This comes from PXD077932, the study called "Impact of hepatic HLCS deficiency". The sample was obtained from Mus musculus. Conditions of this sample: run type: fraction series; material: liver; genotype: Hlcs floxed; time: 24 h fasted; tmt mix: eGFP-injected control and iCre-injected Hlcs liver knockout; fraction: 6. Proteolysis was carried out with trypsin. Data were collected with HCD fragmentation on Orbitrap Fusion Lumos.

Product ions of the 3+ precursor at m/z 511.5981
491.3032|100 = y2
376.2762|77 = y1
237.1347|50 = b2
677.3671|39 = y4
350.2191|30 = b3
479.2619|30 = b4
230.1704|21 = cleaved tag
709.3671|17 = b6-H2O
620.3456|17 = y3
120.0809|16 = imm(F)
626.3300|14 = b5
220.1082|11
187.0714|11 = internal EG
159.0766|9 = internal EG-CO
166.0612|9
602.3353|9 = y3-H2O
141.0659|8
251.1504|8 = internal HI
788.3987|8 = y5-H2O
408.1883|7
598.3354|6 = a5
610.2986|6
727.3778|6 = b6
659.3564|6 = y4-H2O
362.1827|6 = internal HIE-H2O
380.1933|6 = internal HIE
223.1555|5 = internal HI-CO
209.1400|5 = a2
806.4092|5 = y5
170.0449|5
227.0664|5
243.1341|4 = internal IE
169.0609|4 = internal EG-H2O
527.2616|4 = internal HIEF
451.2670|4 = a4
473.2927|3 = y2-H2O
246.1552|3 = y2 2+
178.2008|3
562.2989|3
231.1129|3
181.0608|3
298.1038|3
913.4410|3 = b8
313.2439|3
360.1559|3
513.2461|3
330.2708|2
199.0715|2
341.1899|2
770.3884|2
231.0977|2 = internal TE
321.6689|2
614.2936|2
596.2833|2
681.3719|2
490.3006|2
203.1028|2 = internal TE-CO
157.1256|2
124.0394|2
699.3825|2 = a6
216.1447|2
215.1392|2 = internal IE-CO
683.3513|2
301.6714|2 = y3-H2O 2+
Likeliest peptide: VHIEFTEGEDK[+229.1629]
Estimated probability: 99%
Theoretical neutral mass: 1531.7721 Da
Bond coverage: 9 of 10
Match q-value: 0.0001
Protein match: Vigilin (Hdlbp, Q8VDJ3)
Taxon: Mus musculus